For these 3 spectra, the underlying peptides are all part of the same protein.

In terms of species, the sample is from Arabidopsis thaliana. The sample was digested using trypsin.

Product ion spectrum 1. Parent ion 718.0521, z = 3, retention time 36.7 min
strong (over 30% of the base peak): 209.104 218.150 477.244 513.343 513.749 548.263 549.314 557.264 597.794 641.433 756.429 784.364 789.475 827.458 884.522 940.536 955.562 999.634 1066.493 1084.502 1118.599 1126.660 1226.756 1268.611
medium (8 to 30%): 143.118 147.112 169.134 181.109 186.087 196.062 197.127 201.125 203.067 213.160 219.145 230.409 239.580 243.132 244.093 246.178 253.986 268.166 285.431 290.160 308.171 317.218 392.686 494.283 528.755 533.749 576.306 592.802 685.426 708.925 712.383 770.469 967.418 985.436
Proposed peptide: KEM(ox)LEHLESVLANEPVAVK
Match probability: 0.98
Ions assigned:
147.112  y1
246.178  y2
317.218  y3
513.343  y5
756.429  y7
827.458  y8
940.536  y9
1126.660  y11
784.364  b6
392.686  b6^2
513.749  b8^2
557.264  b9^2
548.263  b9-18^2
597.794  b10-18^2
712.383  p-17^3
268.166  PVA internal

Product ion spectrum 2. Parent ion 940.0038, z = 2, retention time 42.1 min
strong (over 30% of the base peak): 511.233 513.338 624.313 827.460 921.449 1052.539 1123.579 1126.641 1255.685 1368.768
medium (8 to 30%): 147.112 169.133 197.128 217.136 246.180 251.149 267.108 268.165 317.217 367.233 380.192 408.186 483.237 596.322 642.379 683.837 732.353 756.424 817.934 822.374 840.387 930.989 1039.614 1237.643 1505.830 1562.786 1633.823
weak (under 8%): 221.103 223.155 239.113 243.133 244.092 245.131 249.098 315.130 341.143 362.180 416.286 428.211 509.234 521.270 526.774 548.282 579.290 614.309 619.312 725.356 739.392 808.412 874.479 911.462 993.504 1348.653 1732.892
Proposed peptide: MLEHLESVLANEPVAVK
Match probability: 0.99
Ions assigned:
147.112  y1
246.180  y2
317.217  y3
416.286  y4
513.338  y5
642.379  y6
756.424  y7
827.460  y8
1039.614  y10
1126.641  y11
1255.685  y12
1368.768  y13
1505.830  y14
817.934  y15^2
874.479  y16^2
245.131  b2
511.233  b4
624.313  b5
840.387  b7
1052.539  b9
526.774  b9^2
1123.579  b10
619.312  b11^2
683.837  b12^2
1562.786  b14
1633.823  b15
1732.892  b16
739.392  y7-17
822.374  b7-18
921.449  b8-18
1348.653  b12-18
808.412  b15-18^2
217.136  a2
483.237  a4
596.322  a5
930.989  p-18^2
169.133  PV-28 internal
197.128  PV internal
223.155  HL-28 internal
239.113  EH-28 internal
243.133  LE internal
244.092  NE internal
249.098  EH-18 internal
251.149  HL internal
267.108  EH internal
268.165  PVA internal
315.130  ANE internal
341.143  NEP internal
362.180  LEH-18 internal
367.233  PVAV internal
380.192  LEH internal
428.211  LANE internal
509.234  EHLE internal

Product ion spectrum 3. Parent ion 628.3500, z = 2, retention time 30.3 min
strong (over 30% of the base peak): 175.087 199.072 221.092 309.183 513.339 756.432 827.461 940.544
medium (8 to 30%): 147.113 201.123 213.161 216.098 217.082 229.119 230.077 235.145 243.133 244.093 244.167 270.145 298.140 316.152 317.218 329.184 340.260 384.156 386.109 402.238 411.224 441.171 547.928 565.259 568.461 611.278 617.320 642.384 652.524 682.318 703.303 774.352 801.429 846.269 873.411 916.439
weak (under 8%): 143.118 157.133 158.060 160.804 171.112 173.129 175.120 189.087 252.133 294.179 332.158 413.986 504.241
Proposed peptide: ESVLANEPVAVK
Match probability: 0.99
Ions assigned:
147.113  y1
317.218  y3
513.339  y5
642.384  y6
756.432  y7
827.461  y8
940.544  y9
217.082  b2
316.152  b3
199.072  b2-18
298.140  b3-18
411.224  b4-18
189.087  a2
143.118  VA-28 internal
171.112  VA internal
213.161  VL internal
216.098  NE-28 internal
244.093  NE internal

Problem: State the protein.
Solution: Probable alpha,alpha-trehalose-phosphate synthase [UDP-forming] 7 (TPS7, Q9LMI0).

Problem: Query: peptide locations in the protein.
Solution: KEMLEHLESVLANEPVAVK (719-737), MLEHLESVLANEPVAVK (721-737), ESVLANEPVAVK (726-737).

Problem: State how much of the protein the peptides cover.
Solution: 19 of its 851 residues (2%).